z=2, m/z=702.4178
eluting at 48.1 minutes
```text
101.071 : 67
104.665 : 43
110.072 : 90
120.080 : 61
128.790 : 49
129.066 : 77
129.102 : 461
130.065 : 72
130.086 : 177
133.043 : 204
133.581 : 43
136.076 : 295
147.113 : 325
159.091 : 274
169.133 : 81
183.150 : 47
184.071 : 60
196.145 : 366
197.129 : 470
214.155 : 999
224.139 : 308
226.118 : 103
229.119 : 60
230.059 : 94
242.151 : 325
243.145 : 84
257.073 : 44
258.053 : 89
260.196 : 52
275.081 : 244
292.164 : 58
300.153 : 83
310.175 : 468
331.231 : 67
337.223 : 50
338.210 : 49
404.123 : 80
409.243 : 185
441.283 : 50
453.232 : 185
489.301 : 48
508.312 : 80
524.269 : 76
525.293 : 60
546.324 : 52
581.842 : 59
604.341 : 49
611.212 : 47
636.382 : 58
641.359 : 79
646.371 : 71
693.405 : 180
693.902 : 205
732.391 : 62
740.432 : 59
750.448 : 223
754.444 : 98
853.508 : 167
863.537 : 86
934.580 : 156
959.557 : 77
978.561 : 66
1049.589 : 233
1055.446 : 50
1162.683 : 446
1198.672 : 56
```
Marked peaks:
a1	101.071
y1-H2O	129.102
y1-NH3	130.086
Y immonium	136.076
y1	147.113
a2	214.155
b2-H2O	224.139
internal ID	229.119
b2	242.151
internal NK	243.145
y2-H2O	292.164
internal IDA	300.153
y2	310.175
b3-H2O	337.223
b3-NH3	338.210
y3	409.243
internal NKVV	441.283
b4-NH3	453.232
b9-H2O 2+	489.301
y4	508.312
b5-NH3	524.269
y9 2+	525.293
y10 2+	581.842
b6-H2O	636.382
parent-H2O 2+	693.405
parent-NH3 2+	693.902
y6	750.448
y7	863.537
y8	934.580
b9-NH3	978.561
y9	1049.589
y10	1162.683
Peptide call: QIIDAINKVVYK
Confidence: 99%
Error: +1.9 ppm; Matched intensity: 63%; Source protein: Collagen alpha-3(VI) chain (COL6A3, P12111); Organism: Homo sapiens; Neutral mass: 1402.821 Da; Residues the ladder does not order: Q1-I2, N7-K8

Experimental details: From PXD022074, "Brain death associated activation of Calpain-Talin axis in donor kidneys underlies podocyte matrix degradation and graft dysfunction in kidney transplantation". Taxonomy: Homo sapiens. Sample details: run type: fraction series; material: kidney cortex biopsy, pooled; fraction: gel slice 05. Enzymatic digestion was performed using trypsin. Acquisition was done on Q Exactive HF.